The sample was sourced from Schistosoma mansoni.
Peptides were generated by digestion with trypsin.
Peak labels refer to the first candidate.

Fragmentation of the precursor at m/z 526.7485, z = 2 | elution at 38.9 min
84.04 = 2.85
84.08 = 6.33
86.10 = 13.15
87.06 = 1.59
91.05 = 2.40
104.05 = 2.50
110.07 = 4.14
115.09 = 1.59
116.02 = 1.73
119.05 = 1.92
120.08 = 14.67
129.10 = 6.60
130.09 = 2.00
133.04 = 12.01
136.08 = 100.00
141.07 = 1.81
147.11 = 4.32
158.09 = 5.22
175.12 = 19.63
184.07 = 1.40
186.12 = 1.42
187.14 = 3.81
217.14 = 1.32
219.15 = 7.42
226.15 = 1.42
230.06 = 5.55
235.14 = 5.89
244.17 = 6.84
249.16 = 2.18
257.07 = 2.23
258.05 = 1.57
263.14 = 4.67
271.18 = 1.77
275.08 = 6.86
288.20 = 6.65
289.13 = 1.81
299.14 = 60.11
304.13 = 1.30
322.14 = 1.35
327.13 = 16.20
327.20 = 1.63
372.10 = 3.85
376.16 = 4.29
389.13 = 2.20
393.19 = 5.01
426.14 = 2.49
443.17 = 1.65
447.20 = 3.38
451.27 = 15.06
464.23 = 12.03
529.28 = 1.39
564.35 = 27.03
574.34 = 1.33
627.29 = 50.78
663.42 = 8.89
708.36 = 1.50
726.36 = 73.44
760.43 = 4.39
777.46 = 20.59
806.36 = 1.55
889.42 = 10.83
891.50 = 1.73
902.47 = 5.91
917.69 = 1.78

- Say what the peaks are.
  136.08 (immonium Y), 726.36 (y6), 299.14 (a2), 627.29 (y5), 175.12 (y1), 327.13 (b2), 464.23 (y4), 889.42 (y7), 235.14 (int YV-CO), 158.09 (y1-NH3), 393.19 (y3), 263.14 (int YV), 376.16 (y3-NH3), 447.20 (y4-NH3), 104.05 (immonium M), 289.13 (y2-NH3), 322.14 (int YAS), 304.13 (int YAS-H2O)

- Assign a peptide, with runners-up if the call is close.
  1) YYVYASMR: 0.99
Likely also present: C(+57.02)NNVLYIR, charge 2, m/z 526.27; its peaks: 275.08 (b2), 288.20 (y2), 389.13 (b3), 451.27 (y3), 564.35 (y4), 663.42 (y5), 777.46 (y6), 891.50 (y7)